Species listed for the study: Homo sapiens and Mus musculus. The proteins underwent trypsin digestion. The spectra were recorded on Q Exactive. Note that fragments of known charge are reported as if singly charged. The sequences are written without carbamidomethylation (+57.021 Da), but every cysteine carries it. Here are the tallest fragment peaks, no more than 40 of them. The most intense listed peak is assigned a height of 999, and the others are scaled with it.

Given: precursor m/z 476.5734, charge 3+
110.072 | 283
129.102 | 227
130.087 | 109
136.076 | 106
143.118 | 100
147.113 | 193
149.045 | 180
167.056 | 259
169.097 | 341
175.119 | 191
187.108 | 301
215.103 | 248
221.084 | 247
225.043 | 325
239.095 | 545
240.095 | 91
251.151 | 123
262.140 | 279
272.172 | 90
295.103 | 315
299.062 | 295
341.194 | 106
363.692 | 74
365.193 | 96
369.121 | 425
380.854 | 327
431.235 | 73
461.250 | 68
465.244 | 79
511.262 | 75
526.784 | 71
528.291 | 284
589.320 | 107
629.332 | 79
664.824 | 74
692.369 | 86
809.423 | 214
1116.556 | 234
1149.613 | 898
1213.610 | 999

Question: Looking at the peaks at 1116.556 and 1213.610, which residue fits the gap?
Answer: A residue mass of 97.053, that of proline (P), matches the observed gap of 97.054.

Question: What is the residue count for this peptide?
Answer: A total of 12 residues.

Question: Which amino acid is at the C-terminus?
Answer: Arginine (R).

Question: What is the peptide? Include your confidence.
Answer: VDPSRPM[Oxidation]TPQQR
Assignment confidence: 0.99

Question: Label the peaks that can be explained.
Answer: 175.119 is y1; 187.108 is a2; 215.103 is b2; 341.194 is int. PSR; 431.235 is y3; 511.262 is y4-NH3; 528.291 is y4; 629.332 is y5; 664.824 is y11(2+); 809.423 is y7-CH4SO; 1116.556 is y9; 1149.613 is y10-CH4SO; 1213.610 is y10

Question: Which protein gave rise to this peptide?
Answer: Adipocyte enhancer-binding protein 1 (Aebp1, Q640N1, Mus musculus), residues 996 to 1007.